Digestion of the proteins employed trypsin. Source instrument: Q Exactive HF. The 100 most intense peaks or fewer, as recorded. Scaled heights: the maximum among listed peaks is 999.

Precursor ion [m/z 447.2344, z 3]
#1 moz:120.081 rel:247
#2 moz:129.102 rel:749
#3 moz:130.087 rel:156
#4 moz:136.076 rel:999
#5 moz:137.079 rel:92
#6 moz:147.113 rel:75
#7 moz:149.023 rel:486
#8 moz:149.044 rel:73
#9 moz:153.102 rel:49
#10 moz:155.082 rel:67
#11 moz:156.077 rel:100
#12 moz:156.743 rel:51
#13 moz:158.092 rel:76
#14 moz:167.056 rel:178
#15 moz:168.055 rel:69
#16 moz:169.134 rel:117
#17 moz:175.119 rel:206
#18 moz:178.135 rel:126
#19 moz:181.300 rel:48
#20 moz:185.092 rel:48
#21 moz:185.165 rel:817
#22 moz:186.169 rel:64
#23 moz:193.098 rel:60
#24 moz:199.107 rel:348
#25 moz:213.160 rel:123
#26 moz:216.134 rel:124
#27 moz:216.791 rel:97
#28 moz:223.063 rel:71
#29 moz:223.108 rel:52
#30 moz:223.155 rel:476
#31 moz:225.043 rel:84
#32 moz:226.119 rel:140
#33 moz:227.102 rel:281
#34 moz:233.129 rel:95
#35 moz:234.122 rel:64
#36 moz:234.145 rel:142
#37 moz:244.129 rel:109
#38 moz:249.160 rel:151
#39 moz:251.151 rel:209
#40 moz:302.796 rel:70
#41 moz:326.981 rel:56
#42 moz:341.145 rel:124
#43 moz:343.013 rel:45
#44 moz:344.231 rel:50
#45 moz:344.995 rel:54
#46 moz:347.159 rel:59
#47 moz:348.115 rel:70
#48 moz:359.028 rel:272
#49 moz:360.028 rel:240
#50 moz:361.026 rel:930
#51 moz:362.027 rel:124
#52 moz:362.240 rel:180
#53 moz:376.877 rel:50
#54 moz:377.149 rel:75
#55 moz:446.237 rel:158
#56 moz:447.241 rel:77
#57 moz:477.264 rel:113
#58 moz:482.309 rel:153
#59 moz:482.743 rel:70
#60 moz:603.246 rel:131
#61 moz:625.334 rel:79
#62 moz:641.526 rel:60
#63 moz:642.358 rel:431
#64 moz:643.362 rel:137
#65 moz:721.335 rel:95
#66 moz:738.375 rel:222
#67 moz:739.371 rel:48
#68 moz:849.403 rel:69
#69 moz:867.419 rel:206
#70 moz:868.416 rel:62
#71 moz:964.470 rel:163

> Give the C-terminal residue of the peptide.
K, that is, lysine.

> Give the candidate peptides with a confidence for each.
VIYPENFDKSK, probability 0.99

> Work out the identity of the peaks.
m/z 120.081: immonium F
m/z 129.102: y1-H2O+
m/z 130.087: y1-NH3+
m/z 136.076: immonium Y
m/z 137.079: immonium Y 13C
m/z 147.113: y1+
m/z 185.165: a2+
m/z 186.169: a2+ 13C
m/z 213.160: b2+
m/z 216.134: y2-H2O+
m/z 234.145: y2+
m/z 341.145: internal PEN
m/z 344.231: y3-H2O+
m/z 362.240: y3+
m/z 477.264: y4+
m/z 482.743: y8++
m/z 738.375: y6+
m/z 849.403: y7-H2O+
m/z 867.419: y7+
m/z 868.416: y7+ 13C
m/z 964.470: y8+

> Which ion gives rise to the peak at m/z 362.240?
m/z 362.240 is identified as y3+, representing the last 3 residues (KSK), charge 1+.

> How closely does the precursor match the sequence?
The deviation from the calculated m/z of 447.2346 is -0.4 ppm.

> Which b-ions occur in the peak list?
b2.